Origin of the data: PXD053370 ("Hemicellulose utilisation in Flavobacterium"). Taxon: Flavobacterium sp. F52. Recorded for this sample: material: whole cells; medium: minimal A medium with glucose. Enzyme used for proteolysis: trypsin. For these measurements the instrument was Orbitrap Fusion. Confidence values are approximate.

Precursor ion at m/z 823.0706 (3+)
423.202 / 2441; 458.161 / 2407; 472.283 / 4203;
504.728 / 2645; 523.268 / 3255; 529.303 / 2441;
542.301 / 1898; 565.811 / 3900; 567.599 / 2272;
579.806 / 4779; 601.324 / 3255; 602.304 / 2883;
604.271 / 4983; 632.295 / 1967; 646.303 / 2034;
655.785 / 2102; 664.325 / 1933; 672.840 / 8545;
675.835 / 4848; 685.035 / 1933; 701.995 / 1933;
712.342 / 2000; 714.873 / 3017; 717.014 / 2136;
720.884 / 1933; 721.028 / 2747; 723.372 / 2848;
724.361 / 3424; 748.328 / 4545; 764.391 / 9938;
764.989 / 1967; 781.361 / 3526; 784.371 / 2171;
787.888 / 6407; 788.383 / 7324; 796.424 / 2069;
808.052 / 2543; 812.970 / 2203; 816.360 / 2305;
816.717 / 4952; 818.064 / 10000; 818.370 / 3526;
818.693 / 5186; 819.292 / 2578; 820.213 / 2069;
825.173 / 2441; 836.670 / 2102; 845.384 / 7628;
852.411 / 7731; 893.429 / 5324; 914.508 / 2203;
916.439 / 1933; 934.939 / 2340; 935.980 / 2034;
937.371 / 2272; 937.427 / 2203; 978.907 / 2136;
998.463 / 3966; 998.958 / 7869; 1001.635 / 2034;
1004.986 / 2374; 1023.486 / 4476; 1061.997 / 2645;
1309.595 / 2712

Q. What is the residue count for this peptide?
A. Number of residues: 21.

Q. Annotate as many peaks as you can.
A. y4 472.283 | y5 +E 601.324 | y6 +Y 764.391 | y7 +E 893.429 | y11 1309.595 | y17++ 1004.986 | b8 914.508 | b9++ +M 523.268 | b10++ +L 579.806 | b12++ +GE 672.840 | b13++ +T 723.372 | b14++ +E 787.888 | b15++ +E 852.411 | b17++ +YE 998.463 | y11-H2O++ 646.303 | y14-NH3++ 818.370 | b12-NH3++ 664.325 | b17++ isotope 998.958

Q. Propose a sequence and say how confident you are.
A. KTDNDKLVMLGETEEYEPLSR
Reliability: confident, 99%
Runners-up: none